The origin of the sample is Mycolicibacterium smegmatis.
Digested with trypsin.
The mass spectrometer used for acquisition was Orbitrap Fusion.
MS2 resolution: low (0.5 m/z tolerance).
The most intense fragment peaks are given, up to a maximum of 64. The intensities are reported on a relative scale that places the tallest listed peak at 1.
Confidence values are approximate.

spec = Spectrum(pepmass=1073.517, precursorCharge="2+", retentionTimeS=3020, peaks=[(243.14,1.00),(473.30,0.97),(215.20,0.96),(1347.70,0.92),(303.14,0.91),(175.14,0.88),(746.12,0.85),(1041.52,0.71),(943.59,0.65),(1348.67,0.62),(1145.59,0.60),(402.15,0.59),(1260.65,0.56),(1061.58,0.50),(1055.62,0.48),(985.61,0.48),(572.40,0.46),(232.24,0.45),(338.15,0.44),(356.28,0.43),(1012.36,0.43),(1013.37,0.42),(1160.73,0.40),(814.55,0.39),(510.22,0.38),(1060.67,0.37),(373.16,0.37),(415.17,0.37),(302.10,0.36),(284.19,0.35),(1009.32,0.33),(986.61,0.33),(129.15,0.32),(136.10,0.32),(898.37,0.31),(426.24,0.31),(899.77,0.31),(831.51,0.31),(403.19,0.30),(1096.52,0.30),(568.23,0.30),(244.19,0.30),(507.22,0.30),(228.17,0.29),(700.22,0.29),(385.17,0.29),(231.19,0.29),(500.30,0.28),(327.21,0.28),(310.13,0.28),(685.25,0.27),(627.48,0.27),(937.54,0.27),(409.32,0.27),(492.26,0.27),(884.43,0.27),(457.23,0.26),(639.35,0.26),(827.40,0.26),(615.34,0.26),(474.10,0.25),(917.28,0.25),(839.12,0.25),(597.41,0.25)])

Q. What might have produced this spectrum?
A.
* ELIATEAASDSDENQVAVQR [99%]

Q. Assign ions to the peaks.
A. 175.14 y1; 303.14 y2; 402.15 y3; 473.30 y4; 572.40 y5; 814.55 y7; 943.59 y8; 1145.59 y10; 1260.65 y11; 1347.70 y12; 1009.32 y19++; 243.14 b2; 356.28 b3; 385.17 y3-NH3; 338.15 b3-H2O; 409.32 b4-H2O; 639.35 b6-H2O; 215.20 a2; 500.30 a5; 474.10 y4 isotope; 1348.67 y12 isotope

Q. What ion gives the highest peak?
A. For m/z 243.14, the assignment is b2: the first 2 residues (EL), charge 1+.

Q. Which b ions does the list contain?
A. b2 and b3.

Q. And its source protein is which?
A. Transcription elongation factor GreA (MSMEG_6292, A0R5S2), residues 26 to 45.

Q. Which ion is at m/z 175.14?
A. The m/z 175.14 peak is y1, meaning the last residue (R), charge 1+.